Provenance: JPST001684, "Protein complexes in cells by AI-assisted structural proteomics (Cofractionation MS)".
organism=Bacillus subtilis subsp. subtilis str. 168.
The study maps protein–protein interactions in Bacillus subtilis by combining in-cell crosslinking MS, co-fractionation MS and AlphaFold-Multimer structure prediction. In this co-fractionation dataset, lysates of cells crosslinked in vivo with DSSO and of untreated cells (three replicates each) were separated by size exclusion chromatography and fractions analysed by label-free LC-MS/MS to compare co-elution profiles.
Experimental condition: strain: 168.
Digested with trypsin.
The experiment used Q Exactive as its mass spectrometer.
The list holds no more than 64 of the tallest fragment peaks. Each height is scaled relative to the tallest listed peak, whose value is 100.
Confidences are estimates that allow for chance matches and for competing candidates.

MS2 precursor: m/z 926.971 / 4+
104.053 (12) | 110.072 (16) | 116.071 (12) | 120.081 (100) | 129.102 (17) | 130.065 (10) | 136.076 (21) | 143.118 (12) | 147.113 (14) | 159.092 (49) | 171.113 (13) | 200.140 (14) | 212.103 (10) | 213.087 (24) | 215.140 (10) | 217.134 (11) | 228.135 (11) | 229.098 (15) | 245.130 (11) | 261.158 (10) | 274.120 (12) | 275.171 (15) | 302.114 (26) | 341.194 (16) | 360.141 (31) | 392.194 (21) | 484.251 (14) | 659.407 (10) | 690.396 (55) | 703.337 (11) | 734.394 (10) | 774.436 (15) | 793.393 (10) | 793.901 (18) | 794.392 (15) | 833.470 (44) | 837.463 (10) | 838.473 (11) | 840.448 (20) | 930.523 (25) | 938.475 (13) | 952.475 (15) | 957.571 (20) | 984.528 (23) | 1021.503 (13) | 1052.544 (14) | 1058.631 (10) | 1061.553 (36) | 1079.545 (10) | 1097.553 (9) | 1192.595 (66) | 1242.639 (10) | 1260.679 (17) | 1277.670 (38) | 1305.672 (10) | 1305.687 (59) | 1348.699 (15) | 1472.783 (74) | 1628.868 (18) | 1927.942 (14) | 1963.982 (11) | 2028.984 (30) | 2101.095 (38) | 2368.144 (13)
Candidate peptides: unassigned